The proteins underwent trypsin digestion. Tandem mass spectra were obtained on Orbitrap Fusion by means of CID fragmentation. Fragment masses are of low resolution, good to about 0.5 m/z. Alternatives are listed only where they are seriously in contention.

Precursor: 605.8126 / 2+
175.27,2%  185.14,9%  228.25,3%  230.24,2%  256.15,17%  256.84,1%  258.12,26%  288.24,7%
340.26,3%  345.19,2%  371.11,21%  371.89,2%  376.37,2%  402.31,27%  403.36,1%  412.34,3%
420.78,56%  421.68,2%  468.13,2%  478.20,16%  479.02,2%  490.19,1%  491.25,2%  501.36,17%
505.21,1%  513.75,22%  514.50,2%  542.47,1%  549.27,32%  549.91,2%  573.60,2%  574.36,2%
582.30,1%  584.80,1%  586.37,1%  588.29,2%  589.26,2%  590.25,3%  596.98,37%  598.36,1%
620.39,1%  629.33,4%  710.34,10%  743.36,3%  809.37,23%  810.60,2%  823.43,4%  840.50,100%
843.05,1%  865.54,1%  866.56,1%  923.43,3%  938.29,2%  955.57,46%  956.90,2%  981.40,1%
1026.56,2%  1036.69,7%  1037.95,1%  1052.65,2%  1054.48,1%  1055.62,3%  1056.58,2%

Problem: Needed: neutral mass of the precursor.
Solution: It is 1209.611 Da, since (m/z − 1.00728) × 2 gives that value.

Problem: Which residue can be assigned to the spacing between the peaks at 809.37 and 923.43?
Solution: Taking the difference yields 114.06, in agreement with asparagine (N), residue mass 114.04.

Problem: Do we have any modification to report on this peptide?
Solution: Yes, the peptide bears acetylation on the N-terminus.

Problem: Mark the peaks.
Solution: y1 +R (175.27), y2 +L (288.24), y3 +N (402.31), y4 +V (501.36), y5 +Q (629.33), y6 +N (743.36), y7 +P (840.50), y7^2 (420.78), y8 +D (955.57), y8^2 (478.20), y9 +A (1026.56), y9^2 (513.75), y10^2 +A (549.27), b2 +(ac)-AA (185.14), b3 +A (256.15), b4 +D (371.11), b5 +P (468.13), b6 +N (582.30), b7 +Q (710.34), b8 +V (809.37), b9 +N (923.43), b10 +L (1036.69), y7-NH3 (823.43), a3 (228.25), prec-H2O^2 (596.98), y3 M+1 (403.36)

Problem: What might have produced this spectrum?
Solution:
#1 (ac)-AAADPNQVNLR - secure

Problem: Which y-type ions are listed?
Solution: y1, y2, y3, y4, y5, y6, y7, y8, y9 and y10.